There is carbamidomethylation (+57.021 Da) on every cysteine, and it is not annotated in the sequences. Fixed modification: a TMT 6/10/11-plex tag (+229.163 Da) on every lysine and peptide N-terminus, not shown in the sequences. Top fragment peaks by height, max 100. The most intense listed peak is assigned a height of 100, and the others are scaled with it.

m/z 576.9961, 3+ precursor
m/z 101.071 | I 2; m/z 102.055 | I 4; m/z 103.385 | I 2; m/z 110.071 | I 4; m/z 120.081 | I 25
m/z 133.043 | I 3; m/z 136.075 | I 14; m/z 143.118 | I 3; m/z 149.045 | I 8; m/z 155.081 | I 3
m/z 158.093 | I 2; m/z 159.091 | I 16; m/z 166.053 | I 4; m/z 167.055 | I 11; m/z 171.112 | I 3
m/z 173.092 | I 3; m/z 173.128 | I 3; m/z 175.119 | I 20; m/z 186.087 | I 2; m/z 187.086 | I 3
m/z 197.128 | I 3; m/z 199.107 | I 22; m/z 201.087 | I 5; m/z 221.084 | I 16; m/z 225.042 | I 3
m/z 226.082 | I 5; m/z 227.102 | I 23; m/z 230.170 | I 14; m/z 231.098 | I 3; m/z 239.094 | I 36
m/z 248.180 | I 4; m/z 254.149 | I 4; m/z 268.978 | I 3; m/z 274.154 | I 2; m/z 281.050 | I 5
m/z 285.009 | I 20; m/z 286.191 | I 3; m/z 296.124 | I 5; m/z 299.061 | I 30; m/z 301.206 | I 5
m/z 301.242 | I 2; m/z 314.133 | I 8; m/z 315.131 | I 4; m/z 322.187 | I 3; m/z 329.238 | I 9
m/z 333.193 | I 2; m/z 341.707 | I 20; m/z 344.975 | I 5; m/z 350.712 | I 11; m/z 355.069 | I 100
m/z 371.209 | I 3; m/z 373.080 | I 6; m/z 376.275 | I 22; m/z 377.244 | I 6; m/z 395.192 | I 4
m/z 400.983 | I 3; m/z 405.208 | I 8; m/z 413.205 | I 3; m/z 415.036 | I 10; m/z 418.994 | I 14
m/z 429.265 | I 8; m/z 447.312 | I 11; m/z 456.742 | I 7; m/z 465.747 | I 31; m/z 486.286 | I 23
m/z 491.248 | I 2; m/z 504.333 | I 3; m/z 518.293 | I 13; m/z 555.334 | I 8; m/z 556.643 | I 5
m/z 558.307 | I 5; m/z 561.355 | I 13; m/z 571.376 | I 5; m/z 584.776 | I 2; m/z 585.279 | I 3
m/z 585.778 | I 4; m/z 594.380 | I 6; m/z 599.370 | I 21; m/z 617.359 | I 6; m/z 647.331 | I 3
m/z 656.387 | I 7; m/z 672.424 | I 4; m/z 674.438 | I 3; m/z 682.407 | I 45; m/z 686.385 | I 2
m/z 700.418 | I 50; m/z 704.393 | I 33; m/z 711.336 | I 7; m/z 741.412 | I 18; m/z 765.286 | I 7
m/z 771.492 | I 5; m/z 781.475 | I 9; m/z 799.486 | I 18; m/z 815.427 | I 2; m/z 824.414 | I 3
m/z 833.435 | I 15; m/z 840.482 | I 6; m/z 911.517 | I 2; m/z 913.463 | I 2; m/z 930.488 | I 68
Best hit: AQGLTVPESVLTER, confident
PTMs: only the fixed ones
Molecular formula: C72[13C]4H130N19[15N]O25
Calculated mass: 1727.9621 Da
Bond coverage: 12 of 13
Organism: Oceanidesulfovibrio marinus
Residues whose order the peaks leave open: T12-E13
Fragment matches: 175.119 y1 | 405.208 y3 | 518.293 y4 | 617.359 y5 | 704.393 y6 | 833.435 y7 | 930.488 y8 | 465.747 y8^2+ | 301.206 b1 | 429.265 b2 | 486.286 b3 | 599.370 b4 | 700.418 b5 | 799.486 b6 | 158.093 y1-NH3 | 686.385 y6-H2O | 815.427 y7-H2O | 913.463 y8-NH3 | 456.742 y8-H2O^2+ | 682.407 b5-H2O | 781.475 b6-H2O | 571.376 a4 | 672.424 a5 | 771.492 a6 | 296.124 int. PES-H2O | 314.133 int. PES | 413.205 int. VPES | 101.071 immonium Q | 102.055 immonium E | 230.170 whole tag

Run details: organism=Oceanidesulfovibrio marinus. Experimental condition: run type: fraction series; strain: CS1; material: cells. The proteins underwent trypsin digestion. Acquired on Q Exactive Plus with HCD.